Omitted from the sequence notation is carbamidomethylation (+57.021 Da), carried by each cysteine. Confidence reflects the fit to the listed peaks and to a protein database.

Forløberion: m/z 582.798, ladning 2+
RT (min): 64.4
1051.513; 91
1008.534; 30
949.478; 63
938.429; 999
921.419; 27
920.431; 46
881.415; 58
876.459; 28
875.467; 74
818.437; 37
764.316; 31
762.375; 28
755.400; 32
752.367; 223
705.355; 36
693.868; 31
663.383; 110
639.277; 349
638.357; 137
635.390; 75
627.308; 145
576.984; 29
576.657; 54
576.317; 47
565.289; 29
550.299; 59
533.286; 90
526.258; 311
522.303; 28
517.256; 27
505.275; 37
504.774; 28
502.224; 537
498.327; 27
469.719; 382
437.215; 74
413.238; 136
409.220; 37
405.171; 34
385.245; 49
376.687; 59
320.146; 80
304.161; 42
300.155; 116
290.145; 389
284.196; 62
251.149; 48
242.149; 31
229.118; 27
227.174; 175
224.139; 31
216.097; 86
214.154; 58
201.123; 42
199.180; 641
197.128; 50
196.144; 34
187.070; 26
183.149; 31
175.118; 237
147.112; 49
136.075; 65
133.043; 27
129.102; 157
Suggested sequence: LLGETTMANSK (confidence 95%)
Molecular formula: C48H85N13O18S
Calculated monoisotopic mass: 1163.5856 Da
Explained intensity: 50%
Bond coverage: 5 of 10
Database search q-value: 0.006
Neutral mass: 1163.581 Da
Order taken from the database: T5-S10
Fragment ions:
ion	m/z
y1	147.112
y7	752.367
y7^2+	376.687
y8	881.415
y9	938.429
y9^2+	469.719
y10	1051.513
y10^2+	526.258
b2	227.174
b3	284.196
b4	413.238
y1-H2O	129.102
y9-H2O	920.431
y10-H2O^2+	517.256
a2	199.180
a4	385.245
GE internal	187.070
LGE internal	300.155

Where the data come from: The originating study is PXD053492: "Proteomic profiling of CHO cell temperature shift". The sample material stems from Cricetulus griseus. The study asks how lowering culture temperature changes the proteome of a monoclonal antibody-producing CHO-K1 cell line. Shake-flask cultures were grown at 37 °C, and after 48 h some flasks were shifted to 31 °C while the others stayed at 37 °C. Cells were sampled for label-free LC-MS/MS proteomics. Proteins were subjected to digestion with trypsin. Measured on Orbitrap Eclipse (HCD).